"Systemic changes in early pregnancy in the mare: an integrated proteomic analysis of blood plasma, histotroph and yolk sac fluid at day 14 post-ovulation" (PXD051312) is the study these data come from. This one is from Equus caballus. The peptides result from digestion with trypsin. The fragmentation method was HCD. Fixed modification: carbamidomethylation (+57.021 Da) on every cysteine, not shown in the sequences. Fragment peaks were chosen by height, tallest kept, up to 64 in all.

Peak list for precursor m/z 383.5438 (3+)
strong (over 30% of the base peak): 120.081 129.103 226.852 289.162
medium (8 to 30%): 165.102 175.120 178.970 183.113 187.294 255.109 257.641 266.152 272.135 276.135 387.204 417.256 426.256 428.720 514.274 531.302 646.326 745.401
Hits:
1. KFQVDNKNR	0.99
Modified residues: none
Molecular formula: C49H81N17O15
Theoretical neutral mass: 1147.6098 Da
Mass error: -0.2 ppm
Backbone bonds with an ion: 6 of 8
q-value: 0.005
Source protein: Alpha-2-macroglobulin (A2M, F6RI47)
Order taken from the database: K1-Q3
Fragment annotation:
- 120.081: imm F
- 175.120: y1+
- 257.641: y4-NH3++
- 266.152: y4++
- 272.135: y2-NH3+
- 276.135: internal FQ
- 289.162: y2+
- 387.204: b3-NH3+
- 417.256: y3+
- 428.720: y7-NH3++
- 514.274: y4-NH3+
- 531.302: y4+
- 646.326: y5+
- 745.401: y6+